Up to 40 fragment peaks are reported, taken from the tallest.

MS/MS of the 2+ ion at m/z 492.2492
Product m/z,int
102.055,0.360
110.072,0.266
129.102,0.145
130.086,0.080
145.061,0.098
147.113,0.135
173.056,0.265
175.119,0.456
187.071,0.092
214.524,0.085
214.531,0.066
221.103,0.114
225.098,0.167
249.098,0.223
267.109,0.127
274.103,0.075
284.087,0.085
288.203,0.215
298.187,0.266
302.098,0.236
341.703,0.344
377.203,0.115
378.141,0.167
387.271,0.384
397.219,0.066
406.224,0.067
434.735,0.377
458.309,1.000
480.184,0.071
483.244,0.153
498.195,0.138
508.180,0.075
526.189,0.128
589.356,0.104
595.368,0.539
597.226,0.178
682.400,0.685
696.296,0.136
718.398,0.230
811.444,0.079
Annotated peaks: y4 = 458.309, y6 = 682.400, y5 = 595.368, y1 = 175.119, y3 = 387.271, y8 2+ = 434.735, immonium E = 102.055, y6 2+ = 341.703, immonium H = 110.072, y5 2+ = 298.187, b2 = 173.056, b3 = 302.098, y2 = 288.203, b6 = 597.226, SH internal = 225.098, parent-H2O 2+ = 483.244, a5 = 498.195, b7 = 696.296, b5 = 526.189, a2 = 145.061, GE internal = 187.071, b3-H2O = 284.087, y7 = 811.444, a3 = 274.103, b5-H2O = 508.180, y7 2+ = 406.224, y7-H2O 2+ = 397.219
Match: DGESHAVIR, confident
PTMs: none
Monoisotopic mass: 982.4832 Da
Mass error: +0.6 ppm
Matched intensity: 81%
Source protein: Succinate dehydrogenase flavoprotein subunit (sdhA, A0AAN5KTJ4)
Neutral mass: 982.484 Da

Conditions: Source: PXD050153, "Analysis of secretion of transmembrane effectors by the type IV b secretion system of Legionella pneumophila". Species: Legionella pneumophila. enzyme=trypsin. These are HCD spectra acquired on Q Exactive.